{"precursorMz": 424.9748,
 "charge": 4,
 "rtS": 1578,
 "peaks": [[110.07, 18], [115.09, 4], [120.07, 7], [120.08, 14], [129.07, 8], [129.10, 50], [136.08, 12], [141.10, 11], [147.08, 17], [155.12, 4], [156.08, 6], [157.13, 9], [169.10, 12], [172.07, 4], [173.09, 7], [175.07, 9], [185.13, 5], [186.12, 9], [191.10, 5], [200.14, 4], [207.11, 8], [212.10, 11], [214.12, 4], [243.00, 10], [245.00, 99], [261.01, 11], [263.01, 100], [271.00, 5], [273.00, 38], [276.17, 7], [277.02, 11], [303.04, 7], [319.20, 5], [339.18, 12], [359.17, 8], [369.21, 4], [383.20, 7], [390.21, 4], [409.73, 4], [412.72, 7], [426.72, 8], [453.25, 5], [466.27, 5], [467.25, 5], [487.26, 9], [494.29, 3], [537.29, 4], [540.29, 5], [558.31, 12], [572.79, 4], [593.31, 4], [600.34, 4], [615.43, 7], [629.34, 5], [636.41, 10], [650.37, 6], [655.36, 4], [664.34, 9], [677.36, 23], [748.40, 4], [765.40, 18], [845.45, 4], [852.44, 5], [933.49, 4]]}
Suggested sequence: SSGNAKIGHPAPNFKAT
Confidence: 99%
Next best: n/a
Elemental formula: C74H117N23O23
Bond coverage: 9 of 16
From protein: Peroxiredoxin-1 (PRDX1, Q06830)
Location: 2-18
Protein's organism: Homo sapiens
Observed mass: 1695.870 Da
Peak identities:
y1+: 120.07
y2+: 191.10
y3+: 319.20
y4+: 466.27
y6+: 677.36
y6++: 339.18
y7+: 748.40
y8+: 845.45
y16+++: 537.29
b2+: 175.07
b9+: 852.44
b9++: 426.72
y2-H2O+: 173.09
a2+: 147.08
imm. H: 110.07
imm. F: 120.08

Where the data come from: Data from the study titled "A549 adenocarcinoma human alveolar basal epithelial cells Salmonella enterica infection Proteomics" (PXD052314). Organisms in this study: Escherichia coli and Homo sapiens. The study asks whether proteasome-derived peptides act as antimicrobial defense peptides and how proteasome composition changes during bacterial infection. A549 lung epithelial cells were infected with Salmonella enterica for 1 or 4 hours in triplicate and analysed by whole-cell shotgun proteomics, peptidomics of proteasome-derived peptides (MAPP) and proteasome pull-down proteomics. Sample conditions: strain: A549; material: cells. Note that the peptides were measured with no protease digestion. Instrument and fragmentation method: Orbitrap Exploris 480, HCD.